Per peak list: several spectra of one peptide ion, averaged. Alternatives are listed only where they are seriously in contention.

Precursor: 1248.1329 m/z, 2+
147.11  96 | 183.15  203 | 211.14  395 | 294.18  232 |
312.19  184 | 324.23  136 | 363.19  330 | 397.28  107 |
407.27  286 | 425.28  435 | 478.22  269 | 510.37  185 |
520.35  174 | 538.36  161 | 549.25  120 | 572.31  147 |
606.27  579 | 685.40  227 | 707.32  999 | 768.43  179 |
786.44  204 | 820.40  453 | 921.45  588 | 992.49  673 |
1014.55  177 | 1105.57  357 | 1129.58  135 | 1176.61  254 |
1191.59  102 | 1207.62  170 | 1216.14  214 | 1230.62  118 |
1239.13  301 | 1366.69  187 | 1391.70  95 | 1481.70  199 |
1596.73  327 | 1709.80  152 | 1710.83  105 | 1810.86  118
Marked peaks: {"y1": 147.11, "y3": 363.19, "y4": 478.22, "y5": 549.25, "y6": 606.27, "y7": 707.32, "y8": 820.40, "y9": 921.45, "y10": 992.49, "y11": 1105.57, "y12": 1176.61, "y13": 1366.69, "y14": 1481.70, "y15": 1596.73, "y16": 1709.80, "y17": 1810.86, "y22++": 1191.59, "b2": 211.14, "b3": 324.23, "b4": 425.28, "b5": 538.36, "b6": 685.40, "b7": 786.44, "b9": 1014.55, "b10": 1129.58, "b4-H2O": 407.27, "b5-H2O": 520.35, "b7-H2O": 768.43, "a2": 183.15, "a4": 397.28, "a5": 510.37, "prec-CH4SO++": 1216.14, "prec-H2O++": 1239.13, "internal-PLT-H2O": 294.18, "internal-PLT": 312.19, "internal-PLTLM(+15.99)": 572.31, "y16 M+1": 1710.83}
Sequences that fit:
1. LPLTLM(+15.99)TLDDW(+3.99)ALATITGADSEK (prob. 99%)
Modified residues: oxidation on M6 and oxidation to kynurenine on W11; Elemental formula: C109H179N25O39S; Calculated mass: 2494.2513 Da; Share of listed intensity explained: 96%; Bonds covered: 21 of 22; Protein match: tRNA-modifying protein YgfZ (ygfZ, P0ADE8); Location: 17-39; Protein's organism: Escherichia coli; Residues whose order the peaks leave open: S21-E22

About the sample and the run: The sample is from Escherichia coli. Fragmentation mode: HCD.